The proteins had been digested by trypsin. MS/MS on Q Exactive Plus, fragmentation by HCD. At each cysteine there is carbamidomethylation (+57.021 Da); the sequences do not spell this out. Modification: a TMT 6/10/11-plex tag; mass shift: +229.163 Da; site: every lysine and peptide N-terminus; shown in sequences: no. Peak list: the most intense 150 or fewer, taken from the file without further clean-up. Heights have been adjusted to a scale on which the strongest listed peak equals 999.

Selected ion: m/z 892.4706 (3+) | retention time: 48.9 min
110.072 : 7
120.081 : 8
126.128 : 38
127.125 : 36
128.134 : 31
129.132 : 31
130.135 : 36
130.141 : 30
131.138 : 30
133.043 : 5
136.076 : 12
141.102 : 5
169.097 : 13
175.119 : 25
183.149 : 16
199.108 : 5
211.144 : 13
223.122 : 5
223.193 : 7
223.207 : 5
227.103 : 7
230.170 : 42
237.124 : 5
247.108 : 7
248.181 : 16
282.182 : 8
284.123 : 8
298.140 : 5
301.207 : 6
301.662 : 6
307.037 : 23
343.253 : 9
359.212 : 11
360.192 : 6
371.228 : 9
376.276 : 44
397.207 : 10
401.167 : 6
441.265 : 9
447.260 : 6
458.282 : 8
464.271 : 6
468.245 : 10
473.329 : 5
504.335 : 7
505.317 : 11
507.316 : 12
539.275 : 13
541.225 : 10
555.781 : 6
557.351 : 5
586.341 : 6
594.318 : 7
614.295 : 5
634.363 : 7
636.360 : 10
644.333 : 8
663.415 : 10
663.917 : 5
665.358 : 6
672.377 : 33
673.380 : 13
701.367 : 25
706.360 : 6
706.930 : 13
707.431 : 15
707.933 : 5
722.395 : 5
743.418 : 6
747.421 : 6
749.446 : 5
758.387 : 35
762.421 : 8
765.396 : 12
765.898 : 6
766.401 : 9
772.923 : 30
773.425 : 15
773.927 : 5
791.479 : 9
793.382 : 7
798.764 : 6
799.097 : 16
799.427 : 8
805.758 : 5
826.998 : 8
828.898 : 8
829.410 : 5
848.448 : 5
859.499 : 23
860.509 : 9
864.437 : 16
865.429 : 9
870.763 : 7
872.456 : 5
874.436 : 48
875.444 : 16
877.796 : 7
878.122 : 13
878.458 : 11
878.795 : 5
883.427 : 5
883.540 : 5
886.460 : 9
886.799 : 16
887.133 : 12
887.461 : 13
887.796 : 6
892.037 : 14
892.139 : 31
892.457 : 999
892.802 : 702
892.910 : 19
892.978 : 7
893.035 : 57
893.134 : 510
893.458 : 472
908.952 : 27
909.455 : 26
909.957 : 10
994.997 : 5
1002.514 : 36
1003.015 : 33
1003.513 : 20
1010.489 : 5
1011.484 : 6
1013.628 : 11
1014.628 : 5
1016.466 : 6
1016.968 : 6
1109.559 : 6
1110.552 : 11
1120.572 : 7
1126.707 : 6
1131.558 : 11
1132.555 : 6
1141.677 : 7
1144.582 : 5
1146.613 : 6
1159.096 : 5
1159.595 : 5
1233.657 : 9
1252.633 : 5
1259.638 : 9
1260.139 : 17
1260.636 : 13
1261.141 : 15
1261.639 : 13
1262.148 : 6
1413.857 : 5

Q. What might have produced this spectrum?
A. EVVDACLDRIEATDATLNALTR
Estimated confidence: 0.99

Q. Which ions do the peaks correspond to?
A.
126.128  tag reporter
127.125  tag reporter
128.134  tag reporter
129.132  tag reporter
130.135  tag reporter
130.141  tag reporter
131.138  tag reporter
133.043  C(cam) immonium
175.119  y1
230.170  cleaved tag
359.212  b1
458.282  b2
557.351  b3
644.333  b9^2+
672.377  b4
673.380  b4 M+1
743.418  b5
765.396  b11^2+
765.898  b11^2+ M+1
766.401  b11^2+ M+2
772.923  y14^2+
773.425  y14^2+ M+1
773.927  y14^2+ M+2
859.499  y8
860.509  y8 M+1
886.460  precursor-H2O^3+
886.799  precursor-H2O^3+ M+1
887.133  precursor-H2O^3+ M+2
887.461  precursor-H2O^3+ M+3
908.952  b14^2+
909.455  b14^2+ M+1
909.957  b14^2+ M+2
994.997  b16^2+
1002.514  y18^2+
1003.015  y18^2+ M+1
1003.513  y18^2+ M+2
1109.559  y20^2+
1131.558  b8
1132.555  b8 M+1
1146.613  y11
1159.096  y21^2+
1159.595  y21^2+ M+1

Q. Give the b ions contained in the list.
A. b1, b2, b3, b4, b5, b8, b9, b11, b14 and b16.

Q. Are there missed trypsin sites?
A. Yes, 1; the enzyme did not cut after R9.

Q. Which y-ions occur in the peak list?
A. y1, y8, y11, y14, y18, y20 and y21.

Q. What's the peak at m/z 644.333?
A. m/z: 644.333 | Ion: b9^2+ | Description: the first 9 residues (EVVDACLDR), charge 2+